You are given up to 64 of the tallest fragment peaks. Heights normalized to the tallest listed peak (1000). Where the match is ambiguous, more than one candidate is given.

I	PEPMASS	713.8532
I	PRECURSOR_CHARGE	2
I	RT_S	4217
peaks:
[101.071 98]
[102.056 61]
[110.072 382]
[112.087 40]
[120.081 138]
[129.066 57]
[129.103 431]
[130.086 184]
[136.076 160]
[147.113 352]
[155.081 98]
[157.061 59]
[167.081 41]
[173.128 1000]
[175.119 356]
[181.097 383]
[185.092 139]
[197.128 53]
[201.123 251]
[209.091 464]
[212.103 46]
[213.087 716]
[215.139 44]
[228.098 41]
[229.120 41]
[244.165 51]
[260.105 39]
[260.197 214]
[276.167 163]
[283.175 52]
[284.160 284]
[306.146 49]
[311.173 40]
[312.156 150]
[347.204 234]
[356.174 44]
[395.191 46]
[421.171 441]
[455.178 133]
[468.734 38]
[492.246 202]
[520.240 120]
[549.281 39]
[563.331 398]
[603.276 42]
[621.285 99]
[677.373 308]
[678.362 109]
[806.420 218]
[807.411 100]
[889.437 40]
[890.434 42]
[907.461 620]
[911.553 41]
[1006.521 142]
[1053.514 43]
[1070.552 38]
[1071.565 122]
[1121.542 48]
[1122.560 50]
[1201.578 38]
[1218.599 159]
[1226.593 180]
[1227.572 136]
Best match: [Gln->pyro-Glu]-QPPDVTENPYRK
P(correct): 99%
Mods: cyclisation to pyroglutamate on the N-terminus
Formula: C63H95N17O21
Calculated mass: 1425.6888 Da
Precursor mass error: +2.1 ppm
Bond coverage: 8 of 11
Protein match: CWF19-like protein 1 (CWF19L1, Q69YN2)
Location: 257-268
Organism: Homo sapiens
Observed mass: 1425.692 Da
Labelled peaks: 101.071 immonium Q | 102.056 immonium E | 112.087 immonium R-NH3 | 129.103 y1-H2O | 130.086 y1-NH3 | 136.076 immonium Y | 147.113 y1 | 181.097 a2 | 209.091 b2 | 306.146 b3 | 312.156 internal PDV | 421.171 b4 | 492.246 a5 | 520.240 b5 | 563.331 y4 | 603.276 b6-H2O | 621.285 b6 | 677.373 y5 | 806.420 y6 | 890.434 y7-NH3 | 907.461 y7 | 1006.521 y8 | 1121.542 y9 | 1201.578 y10-NH3 | 1218.599 y10

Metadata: organism=Homo sapiens. Experimental condition: material: cell line; strain: OVSAHO. Peptides were generated by digestion with trypsin. Fragmentation used: HCD.